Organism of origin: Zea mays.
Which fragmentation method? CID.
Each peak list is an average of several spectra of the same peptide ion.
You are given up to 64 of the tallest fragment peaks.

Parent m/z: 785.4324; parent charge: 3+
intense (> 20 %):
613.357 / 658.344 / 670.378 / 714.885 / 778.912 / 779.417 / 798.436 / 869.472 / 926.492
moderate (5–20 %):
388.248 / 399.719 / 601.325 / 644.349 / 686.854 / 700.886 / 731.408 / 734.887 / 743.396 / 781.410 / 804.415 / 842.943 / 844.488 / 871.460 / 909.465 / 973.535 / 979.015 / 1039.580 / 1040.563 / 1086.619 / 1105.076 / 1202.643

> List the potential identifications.
- IGVQPHVIELDNLGAQGPQLQK | 99%

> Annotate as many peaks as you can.
388.248 y3, 399.719 y7^2, 601.325 b11^2, 613.357 y5, 658.344 b12^2, 670.378 y6, 714.885 b13^2, 731.408 b7, 734.887 b14-NH3^2, 743.396 b14^2, 778.912 b15^2, 779.417 prec-H2O^3, 781.410 y7-NH3, 798.436 y7, 842.943 b16^2, 844.488 b8, 869.472 y8, 871.460 b17^2, 909.465 y9-NH3, 926.492 y9, 973.535 b9, 979.015 y18^2, 1039.580 y10, 1086.619 b10

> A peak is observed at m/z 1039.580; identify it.
The peak at m/z 1039.580 belongs to y10, i.e. the last 10 residues (LGAQGPQLQK), charge 1+.

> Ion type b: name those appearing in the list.
b7, b8, b9, b10, b11, b12, b13, b14, b15, b16 and b17.

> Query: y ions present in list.
y3, y5, y6, y7, y8, y9, y10 and y18.